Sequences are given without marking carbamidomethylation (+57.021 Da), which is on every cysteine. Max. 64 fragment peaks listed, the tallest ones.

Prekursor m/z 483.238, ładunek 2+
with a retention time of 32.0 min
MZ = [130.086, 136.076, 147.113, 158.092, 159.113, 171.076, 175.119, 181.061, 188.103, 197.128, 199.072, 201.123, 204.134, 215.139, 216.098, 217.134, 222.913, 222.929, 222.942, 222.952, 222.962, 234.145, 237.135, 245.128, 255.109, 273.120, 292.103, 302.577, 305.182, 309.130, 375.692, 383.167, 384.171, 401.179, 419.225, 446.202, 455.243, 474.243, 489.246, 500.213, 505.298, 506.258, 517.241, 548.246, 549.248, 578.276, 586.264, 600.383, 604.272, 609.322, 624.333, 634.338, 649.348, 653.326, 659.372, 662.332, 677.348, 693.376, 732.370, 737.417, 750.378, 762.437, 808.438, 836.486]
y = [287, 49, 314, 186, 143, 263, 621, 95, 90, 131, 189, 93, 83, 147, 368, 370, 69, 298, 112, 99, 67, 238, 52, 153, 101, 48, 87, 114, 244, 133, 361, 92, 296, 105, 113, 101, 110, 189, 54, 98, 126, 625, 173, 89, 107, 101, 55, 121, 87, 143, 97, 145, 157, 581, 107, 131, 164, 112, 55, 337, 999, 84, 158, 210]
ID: TNPFSNASK
Match confidence: secure, 99%
Other candidates: none close
Theoretical neutral mass: 964.4614 Da | Share of listed intensity explained: 42% | Backbone bonds with an ion: 7 of 8 | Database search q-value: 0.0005 | From protein: Biotin carboxyl carrier protein of acetyl-CoA carboxylase (KK1_033529, A0A151RQY7) | Species: Cajanus cajan | Observed mass: 964.461 Da | Residues whose order the peaks leave open: T1-N2
Peaks accounted for:
m/z 750.38: y7
m/z 506.26: y5
m/z 653.33: y6
m/z 216.10: b2
m/z 375.69: y7^2
m/z 147.11: y1
m/z 130.09: y1-NH3
m/z 305.18: y3
m/z 234.15: y2
m/z 199.07: b2-NH3
m/z 517.24: internal-PFSNA
m/z 419.23: y4
m/z 255.11: internal-SNA-H2O
m/z 446.20: internal-NPFS
m/z 188.10: a2
m/z 604.27: internal-PFSNAS
m/z 732.37: y7-H2O
m/z 273.12: internal-SNA

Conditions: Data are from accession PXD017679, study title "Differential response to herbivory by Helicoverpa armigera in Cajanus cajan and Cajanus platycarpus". The specimen is from Cajanus cajan. The sample: material: leaf. Protease used: trypsin. Instrument for these spectra: Q Exactive HF.